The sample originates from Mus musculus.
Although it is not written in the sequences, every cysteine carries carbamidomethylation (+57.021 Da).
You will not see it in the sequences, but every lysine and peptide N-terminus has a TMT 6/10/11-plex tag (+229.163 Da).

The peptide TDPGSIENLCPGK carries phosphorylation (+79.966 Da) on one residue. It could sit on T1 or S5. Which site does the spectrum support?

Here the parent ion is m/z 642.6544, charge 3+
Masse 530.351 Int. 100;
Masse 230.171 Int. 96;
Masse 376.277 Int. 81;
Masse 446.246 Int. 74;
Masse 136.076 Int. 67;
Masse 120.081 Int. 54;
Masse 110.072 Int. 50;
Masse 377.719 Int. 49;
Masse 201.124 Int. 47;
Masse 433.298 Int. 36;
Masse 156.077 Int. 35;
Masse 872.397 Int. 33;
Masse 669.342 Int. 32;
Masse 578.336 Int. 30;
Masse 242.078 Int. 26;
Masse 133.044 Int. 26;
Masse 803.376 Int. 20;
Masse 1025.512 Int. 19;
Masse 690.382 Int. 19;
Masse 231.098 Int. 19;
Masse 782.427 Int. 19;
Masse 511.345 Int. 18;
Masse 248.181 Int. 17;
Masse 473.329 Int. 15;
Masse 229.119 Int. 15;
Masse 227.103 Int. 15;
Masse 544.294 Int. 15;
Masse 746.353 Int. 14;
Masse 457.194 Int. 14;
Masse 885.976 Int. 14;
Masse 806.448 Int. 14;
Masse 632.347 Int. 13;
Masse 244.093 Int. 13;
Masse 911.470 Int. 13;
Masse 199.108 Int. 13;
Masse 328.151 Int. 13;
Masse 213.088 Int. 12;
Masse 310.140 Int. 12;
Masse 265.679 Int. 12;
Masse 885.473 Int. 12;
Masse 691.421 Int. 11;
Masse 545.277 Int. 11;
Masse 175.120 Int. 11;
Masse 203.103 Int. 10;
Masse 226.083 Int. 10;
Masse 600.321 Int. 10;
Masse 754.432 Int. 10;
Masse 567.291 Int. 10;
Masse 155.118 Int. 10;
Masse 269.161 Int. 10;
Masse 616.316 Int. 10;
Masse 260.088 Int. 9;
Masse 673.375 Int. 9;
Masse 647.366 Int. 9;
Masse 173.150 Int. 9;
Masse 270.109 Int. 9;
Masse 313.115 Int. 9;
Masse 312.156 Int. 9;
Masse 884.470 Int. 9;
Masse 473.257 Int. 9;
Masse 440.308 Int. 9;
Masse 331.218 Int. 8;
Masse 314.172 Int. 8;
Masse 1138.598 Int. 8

There is a fit between b1 at 331.218, b2 at 446.246 and b4 at 600.321 and S5, and none between b1 at 331.218, b2 at 446.246 and b4 at 600.321 and T1. S5 is the modified position, so the peptide reads TDPGS[+79.9663]IENLCPGK.

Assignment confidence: 99%
Ion assignments: 133.044 (imm C(cam)), 230.171 (tag ion), 265.679 (y3^2), 270.109 (int DPG), 331.218 (b1), 376.277 (y1), 433.298 (y2), 446.246 (b2), 530.351 (y3), 600.321 (b4), 669.342 (b5-H3PO4), 690.382 (y4), 782.427 (b6-H3PO4), 911.470 (b7-H3PO4), 1025.512 (b8-H3PO4), 1138.598 (b9-H3PO4)